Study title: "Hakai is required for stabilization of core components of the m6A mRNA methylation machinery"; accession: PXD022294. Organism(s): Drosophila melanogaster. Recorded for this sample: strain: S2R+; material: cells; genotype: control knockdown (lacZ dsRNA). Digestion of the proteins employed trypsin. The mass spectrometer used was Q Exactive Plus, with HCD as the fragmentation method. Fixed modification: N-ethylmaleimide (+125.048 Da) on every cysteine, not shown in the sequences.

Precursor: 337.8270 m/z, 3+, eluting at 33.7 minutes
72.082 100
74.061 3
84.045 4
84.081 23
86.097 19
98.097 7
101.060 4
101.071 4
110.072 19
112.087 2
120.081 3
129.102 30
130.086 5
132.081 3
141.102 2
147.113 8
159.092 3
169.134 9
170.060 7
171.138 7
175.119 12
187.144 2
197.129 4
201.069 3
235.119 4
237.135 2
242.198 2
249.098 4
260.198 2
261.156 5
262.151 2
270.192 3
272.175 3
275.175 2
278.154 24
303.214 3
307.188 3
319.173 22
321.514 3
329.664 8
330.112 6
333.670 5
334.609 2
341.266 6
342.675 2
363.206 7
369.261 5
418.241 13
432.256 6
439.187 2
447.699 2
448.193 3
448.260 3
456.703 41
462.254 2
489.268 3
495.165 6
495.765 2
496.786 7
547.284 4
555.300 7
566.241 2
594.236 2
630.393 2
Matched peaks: y1 +R (175.119) | y2 +S (262.151) | y3 +G (319.173) | y4 +V (418.241) | y5 +H (555.300) | y5++ (278.154) | y6++ +E (342.675) | y7++ +C (456.703) | b4 (594.236) | y6-H2O++ (333.670) | y7-H2O++ (447.699) | y7-NH3++ (448.193) | a4 (566.241) | internal-HV (237.135) | internal-CEH (495.165) | immonium V (72.082) | immonium E-H2O (84.045) | immonium H (110.072) | immonium R-NH3 (112.087)
Proposed sequence: VCEHVGSR
Reliability: 0.99
PTMs: only the fixed ones | Molecular formula: C41H66N14O14S | Error: -1.2 ppm | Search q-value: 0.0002 | From protein: Brahma associated protein 155 kDa (mor, Q9VF03) | Observed mass: 1010.459 Da | Order not shown by the fragments: none